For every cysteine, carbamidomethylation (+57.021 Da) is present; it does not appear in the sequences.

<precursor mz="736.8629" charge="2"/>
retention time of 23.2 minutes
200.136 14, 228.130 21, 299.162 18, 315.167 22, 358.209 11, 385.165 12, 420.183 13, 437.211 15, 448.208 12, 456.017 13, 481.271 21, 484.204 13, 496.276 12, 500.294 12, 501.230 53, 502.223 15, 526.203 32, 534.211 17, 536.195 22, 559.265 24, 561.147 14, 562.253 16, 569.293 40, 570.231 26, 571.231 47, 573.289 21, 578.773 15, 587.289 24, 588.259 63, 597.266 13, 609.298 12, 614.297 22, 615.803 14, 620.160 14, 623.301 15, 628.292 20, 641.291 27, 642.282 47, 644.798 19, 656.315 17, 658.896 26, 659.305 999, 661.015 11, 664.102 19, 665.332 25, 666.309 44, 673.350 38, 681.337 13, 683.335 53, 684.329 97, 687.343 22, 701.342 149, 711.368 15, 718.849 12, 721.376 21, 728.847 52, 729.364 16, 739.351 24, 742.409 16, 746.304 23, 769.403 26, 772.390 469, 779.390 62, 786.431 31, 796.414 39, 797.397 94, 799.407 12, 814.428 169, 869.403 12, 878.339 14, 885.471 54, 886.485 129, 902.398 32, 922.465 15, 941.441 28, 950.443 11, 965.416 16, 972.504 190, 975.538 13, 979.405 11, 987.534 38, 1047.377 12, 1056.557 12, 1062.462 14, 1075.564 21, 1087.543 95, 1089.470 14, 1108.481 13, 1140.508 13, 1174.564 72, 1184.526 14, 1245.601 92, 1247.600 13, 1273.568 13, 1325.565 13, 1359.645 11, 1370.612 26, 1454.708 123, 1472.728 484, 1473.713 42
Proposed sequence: LNASDSLLPNSGER
Estimated confidence: 99%
PTMs: none
Chemical formula: C60H101N19O24
Calculated mass: 1471.7267 Da
Cleavages seen: 10 of 13
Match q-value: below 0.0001
From protein: K Homology domain-containing protein (PDIGIT_LOCUS12129, A0A9W4XY36)
Location: 246-259
Neutral mass: 1471.711 Da
Order not fixed by the main ion series: S11-R14
Fragment assignments: a2 = 200.136 | b2 = 228.130 | y4 = 448.208 | b5-17 = 484.204 | b5 = 501.230 | y5 = 562.253 | b6-17 = 571.231 | y11-18^2 = 578.773 | b6 = 588.259 | y12-18^2 = 614.297 | y12^2 = 623.301 | y6-18 = 641.291 | y6-17 = 642.282 | y6 = 659.305 | a7 = 673.350 | b7-18 = 683.335 | b7 = 701.342 | y7 = 772.390 | a8 = 786.431 | b8-18 = 796.414 | b8-17 = 797.397 | b8 = 814.428 | y8 = 885.471 | y9 = 972.504 | y10 = 1087.543 | y11 = 1174.564 | y12 = 1245.601 | y13 = 1359.645 | precursor = 1472.728

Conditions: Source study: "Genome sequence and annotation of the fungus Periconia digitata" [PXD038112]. This one is from Periconia digitata. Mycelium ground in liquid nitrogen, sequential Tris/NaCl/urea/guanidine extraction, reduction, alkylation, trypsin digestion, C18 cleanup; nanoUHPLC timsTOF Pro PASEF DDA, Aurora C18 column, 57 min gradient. Recorded for this sample: strain: Y3 (CNCM I-4278); material: mycelium. enzyme=trypsin. Spectra from timsTOF Pro.